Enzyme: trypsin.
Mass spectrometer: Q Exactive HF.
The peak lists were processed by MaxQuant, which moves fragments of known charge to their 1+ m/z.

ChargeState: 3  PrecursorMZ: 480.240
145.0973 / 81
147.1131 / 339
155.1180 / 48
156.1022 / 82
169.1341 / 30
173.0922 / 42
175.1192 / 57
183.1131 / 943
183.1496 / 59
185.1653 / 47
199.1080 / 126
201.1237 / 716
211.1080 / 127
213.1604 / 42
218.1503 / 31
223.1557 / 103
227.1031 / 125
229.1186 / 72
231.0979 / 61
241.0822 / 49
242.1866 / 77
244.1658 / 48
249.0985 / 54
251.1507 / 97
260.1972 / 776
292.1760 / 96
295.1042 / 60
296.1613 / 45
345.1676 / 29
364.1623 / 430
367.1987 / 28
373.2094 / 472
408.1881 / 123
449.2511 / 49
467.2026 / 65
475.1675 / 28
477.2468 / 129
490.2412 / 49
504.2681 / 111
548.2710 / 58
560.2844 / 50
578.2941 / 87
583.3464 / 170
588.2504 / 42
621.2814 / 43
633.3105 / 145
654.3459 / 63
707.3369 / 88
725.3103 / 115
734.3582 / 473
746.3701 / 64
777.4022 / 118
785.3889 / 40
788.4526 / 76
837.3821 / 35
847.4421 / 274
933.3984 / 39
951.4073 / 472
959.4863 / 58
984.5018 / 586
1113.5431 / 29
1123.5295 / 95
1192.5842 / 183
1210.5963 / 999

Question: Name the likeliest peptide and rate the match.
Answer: EVPEHITEEDLK
Assignment confidence: high, 99%
Alternatives: none found

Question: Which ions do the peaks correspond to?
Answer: 147.1131 (y1); 199.1080 (int. PE-CO); 201.1237 (a2); 211.1080 (b2-H2O); 223.1557 (int. HI-CO); 227.1031 (int. PE); 229.1186 (b2); 231.0979 (int. TE); 242.1866 (y2-H2O); 251.1507 (int. HI); 260.1972 (y2); 364.1623 (int. PEH); 475.1675 (int. TEED); 477.2468 (int. PEHI); 504.2681 (y4); 548.2710 (y9-H2O++); 578.2941 (int. PEHIT); 633.3105 (y5); 707.3369 (int. PEHITE); 734.3582 (y6); 847.4421 (y7); 984.5018 (y8); 1113.5431 (y9); 1192.5842 (y10-H2O); 1210.5963 (y10)

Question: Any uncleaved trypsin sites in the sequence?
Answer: It has none.